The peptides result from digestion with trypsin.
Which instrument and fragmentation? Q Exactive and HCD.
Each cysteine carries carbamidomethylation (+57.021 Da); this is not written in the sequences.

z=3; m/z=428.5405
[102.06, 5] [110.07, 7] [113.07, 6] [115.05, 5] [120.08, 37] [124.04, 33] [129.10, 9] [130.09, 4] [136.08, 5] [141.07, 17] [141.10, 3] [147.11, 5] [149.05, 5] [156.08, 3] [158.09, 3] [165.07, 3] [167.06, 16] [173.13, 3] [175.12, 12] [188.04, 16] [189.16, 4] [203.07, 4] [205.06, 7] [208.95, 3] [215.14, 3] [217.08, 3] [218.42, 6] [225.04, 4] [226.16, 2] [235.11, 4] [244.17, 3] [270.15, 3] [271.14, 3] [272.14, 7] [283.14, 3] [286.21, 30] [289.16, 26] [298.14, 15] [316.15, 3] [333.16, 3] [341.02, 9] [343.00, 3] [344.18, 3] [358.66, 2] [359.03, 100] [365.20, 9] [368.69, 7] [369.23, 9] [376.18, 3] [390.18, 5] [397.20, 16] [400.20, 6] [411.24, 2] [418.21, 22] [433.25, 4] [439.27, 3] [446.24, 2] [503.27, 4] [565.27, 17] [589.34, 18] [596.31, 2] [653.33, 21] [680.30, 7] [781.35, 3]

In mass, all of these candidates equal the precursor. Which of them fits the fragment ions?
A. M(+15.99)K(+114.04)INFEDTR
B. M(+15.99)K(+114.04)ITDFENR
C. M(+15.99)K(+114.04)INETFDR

Answer: B, M(+15.99)K(+114.04)ITDFENR. Matched b and y ions stand at 4 for A, 9 for B and 4 for C.

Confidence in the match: 0.99
Annotation: y1 at 175.12; y2 at 289.16; y3 at 418.21; y4 at 565.27; y4++ at 283.14; y5 at 680.30; y6 at 781.35; b2 at 390.18; b3 at 503.27; y1-NH3 at 158.09; y2-NH3 at 272.14; y3-H2O at 400.20; b3-CH4SO at 439.27; immonium E at 102.06; immonium F at 120.08